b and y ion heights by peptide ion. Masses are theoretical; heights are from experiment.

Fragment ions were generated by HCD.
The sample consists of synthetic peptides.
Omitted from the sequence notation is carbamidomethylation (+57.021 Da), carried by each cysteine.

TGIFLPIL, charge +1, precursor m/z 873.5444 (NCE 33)
159.076 5 b2+
245.186 13 y2+
272.160 96 b3+
342.239 100 y3+
419.229 67 b4+
455.323 17 y4+
532.313 16 b5+
629.366 8 b6+
742.450 1 b7+

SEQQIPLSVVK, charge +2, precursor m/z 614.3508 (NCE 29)
147.113 6 y1+
217.082 21 b2+
246.181 5 y2+
321.713 5 y6++
345.140 12 b3+
345.250 2 y3+
432.282 7 y4+
473.199 19 b4+
545.366 3 y5+
586.283 6 b5+
642.419 100 y6+
755.503 25 y7+
883.561 18 y8+
1011.620 8 y9+

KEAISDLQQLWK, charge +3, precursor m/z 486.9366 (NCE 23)
147.113 23 y1+
258.145 1 b2+
265.153 2 b5++
287.671 5 y4++
322.666 5 b6++
329.182 4 b3+
333.192 30 y2+
351.700 10 y5++
379.208 11 b7++
408.242 13 y6++
442.266 20 b4+
443.237 7 b8++
446.276 19 y3+
465.756 2 y7++
507.267 13 b9++
509.272 4 y8++
529.298 7 b5+
563.809 7 b10++
574.335 56 y4+
644.325 100 b6+
656.848 4 b11++
702.393 49 y5+
757.409 26 b7+
815.477 7 y6+
885.468 8 b8+
930.504 3 y7+
1013.526 8 b9+
1126.610 7 b10+

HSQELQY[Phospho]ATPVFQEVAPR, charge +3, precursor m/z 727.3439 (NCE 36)
175.119 43 y1+
225.098 6 b2+
272.172 19 y2+
343.209 19 y3+
442.277 23 y4+
482.199 25 b4+
483.689 30 b7++
521.788 7 y9++
571.320 28 y5+
595.283 32 b5+
699.378 33 y6+
723.342 55 b6+
846.447 75 y7+
945.515 27 y8+
966.372 19 b7+
1037.409 18 b8+
1042.568 100 y9+
1138.456 7 b9+
1143.616 6 y10+

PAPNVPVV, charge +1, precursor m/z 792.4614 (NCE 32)
169.097 12 b2+
217.155 3 y2+
266.150 12 b3+
314.207 68 y3+
380.193 61 b4+
413.276 13 y4+
479.261 100 b5+
576.314 7 b6+
624.372 30 y6+
675.382 5 b7+
695.409 3 y7+